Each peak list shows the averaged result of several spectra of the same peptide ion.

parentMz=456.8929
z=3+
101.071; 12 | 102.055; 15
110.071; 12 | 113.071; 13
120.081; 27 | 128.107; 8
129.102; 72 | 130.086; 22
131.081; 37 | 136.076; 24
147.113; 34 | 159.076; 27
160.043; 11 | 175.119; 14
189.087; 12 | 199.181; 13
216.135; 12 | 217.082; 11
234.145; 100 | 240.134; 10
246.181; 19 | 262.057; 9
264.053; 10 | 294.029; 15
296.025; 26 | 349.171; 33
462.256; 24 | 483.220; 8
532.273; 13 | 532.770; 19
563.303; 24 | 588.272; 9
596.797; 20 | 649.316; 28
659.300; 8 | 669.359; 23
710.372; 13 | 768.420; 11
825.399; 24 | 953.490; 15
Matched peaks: 147.113 (y1); 234.145 (y2); 349.171 (y3); 462.256 (y4); 563.303 (y5); 710.372 (y6); 825.399 (y7); 953.490 (y8); 649.316 (y11^2); 159.076 (b2); 659.300 (b6); 129.102 (y1-H2O); 130.086 (y1-NH3); 216.135 (y2-H2O); 532.273 (y9-H2O^2); 532.770 (y9-NH3^2); 596.797 (y10-H2O^2); 131.081 (a2); 189.087 (SE-CO internal); 217.082 (SE internal); 101.071 (Q immonium); 102.055 (E immonium); 120.081 (F immonium)
Putative peptide: ASEQKDFTIDSK
P(correct): 0.99
PTMs: none | Monoisotopic mass: 1367.6569 Da | Explained intensity: 72% | Backbone bonds with an ion: 10 of 11

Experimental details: The sample analysed here came from Escherichia coli. The experiment used HCD for fragmentation.